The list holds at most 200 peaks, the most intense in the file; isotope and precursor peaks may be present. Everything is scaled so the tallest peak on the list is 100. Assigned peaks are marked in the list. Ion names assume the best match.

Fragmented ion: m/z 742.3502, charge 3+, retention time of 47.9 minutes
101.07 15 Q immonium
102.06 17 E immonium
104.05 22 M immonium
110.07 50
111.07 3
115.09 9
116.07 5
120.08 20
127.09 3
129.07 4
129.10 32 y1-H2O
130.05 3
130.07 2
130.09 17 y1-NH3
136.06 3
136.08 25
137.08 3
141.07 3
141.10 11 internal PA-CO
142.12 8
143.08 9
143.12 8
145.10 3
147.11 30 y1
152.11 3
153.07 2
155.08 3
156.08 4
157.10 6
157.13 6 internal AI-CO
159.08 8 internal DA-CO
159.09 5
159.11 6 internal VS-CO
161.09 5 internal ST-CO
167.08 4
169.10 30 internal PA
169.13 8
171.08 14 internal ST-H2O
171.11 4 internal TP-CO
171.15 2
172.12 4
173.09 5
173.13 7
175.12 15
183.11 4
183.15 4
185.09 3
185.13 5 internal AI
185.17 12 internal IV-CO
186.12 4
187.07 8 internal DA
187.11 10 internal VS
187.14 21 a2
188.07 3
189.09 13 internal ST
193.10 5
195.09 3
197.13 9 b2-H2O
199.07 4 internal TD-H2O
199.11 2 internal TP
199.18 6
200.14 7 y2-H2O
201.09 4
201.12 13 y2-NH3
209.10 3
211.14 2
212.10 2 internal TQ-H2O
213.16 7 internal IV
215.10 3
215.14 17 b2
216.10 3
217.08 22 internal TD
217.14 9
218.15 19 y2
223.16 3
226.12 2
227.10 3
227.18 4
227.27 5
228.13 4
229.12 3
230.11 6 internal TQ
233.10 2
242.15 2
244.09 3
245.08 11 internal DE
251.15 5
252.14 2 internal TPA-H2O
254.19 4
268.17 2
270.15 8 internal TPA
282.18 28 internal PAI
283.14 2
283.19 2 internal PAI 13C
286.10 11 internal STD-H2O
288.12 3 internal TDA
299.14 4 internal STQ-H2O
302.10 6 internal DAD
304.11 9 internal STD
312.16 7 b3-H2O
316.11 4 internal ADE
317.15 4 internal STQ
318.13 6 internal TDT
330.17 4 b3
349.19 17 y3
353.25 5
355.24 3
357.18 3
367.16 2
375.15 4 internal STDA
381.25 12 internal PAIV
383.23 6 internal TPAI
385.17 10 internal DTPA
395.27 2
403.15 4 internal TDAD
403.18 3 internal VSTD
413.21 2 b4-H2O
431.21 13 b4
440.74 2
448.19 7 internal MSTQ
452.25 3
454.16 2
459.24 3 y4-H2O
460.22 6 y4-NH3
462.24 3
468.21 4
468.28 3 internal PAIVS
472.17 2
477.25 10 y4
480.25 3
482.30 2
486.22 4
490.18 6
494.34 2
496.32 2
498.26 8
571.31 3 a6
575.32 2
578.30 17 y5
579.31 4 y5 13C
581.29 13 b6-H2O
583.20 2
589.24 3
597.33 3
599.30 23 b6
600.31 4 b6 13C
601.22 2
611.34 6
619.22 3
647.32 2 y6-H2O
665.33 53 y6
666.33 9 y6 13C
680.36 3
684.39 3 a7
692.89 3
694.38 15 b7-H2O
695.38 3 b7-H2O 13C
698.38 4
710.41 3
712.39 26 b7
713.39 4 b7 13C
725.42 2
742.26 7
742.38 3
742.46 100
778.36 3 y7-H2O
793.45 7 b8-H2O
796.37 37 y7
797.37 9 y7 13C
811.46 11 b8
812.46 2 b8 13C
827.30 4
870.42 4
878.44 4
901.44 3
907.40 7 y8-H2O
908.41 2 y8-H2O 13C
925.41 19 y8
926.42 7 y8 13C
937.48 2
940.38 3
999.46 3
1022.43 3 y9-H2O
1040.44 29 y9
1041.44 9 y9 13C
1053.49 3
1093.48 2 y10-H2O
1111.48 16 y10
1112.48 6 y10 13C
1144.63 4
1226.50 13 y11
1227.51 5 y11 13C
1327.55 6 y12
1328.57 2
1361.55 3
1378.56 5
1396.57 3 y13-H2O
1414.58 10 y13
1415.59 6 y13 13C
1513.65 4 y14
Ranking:
1. LTDTPAIVSTDADEMSTQMAK: almost certain
PTMs: none
Error: +2.2 ppm
Share of listed intensity explained: 63%
Backbone bonds with an ion: 18 of 20
Neutral mass: 2224.029 Da
Residues whose order the peaks leave open: L1-T2, P5-A6

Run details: The sample was digested using trypsin. Ion dissociation was performed by HCD.